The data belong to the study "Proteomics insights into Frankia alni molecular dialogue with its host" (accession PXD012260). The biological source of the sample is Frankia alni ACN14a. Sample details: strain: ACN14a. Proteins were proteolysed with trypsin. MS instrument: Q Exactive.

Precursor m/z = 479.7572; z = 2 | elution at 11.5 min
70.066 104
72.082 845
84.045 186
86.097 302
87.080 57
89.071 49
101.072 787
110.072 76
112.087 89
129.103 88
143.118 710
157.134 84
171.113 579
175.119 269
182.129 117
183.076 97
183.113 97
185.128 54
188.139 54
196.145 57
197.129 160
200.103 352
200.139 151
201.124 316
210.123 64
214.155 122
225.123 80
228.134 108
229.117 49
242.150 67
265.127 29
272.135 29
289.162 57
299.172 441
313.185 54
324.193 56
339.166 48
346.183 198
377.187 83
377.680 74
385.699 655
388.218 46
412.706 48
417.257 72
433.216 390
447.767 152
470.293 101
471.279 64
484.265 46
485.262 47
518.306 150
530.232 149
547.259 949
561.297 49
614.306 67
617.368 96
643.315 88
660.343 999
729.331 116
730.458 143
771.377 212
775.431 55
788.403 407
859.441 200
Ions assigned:
175.12 y(1) +R
289.16 y(2) +N
346.18 y(3) +G
433.22 y(4) +S
547.26 y(5) +N
660.34 y(6) +L
788.40 y(7) +Q
859.44 y(8) +A
171.11 b(2) +VA
299.17 b(3) +Q
272.14 y(2)-NH3
530.23 y(5)-NH3
265.13 y(5)-H2O^2+
643.32 y(6)-NH3
771.38 y(7)-NH3
385.70 y(7)-H2O^2+
143.12 a(2)
200.10 int. AQ
200.14 int. LN-CO
214.16 int. QL-CO
228.13 int. LN
242.15 int. QL
313.19 int. AQL
72.08 Imm-V
84.05 Imm-Q-NH3
86.10 Imm-L/I
101.07 Imm-Q
112.09 Imm-R-NH3
Suggested sequence: VAQLNSGNR
Probability correct: 99%
Elemental formula: C38H67N15O14
Share of listed intensity explained: 75%
Bond coverage: 8 of 8
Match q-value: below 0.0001
Protein: Dioxygenase component, beta subunit (FRAAL3401, Q0RKB3)
Location: 84-92
Protein's organism: Frankia alni
Neutral mass: 957.500 Da
Residues whose order the peaks leave open: none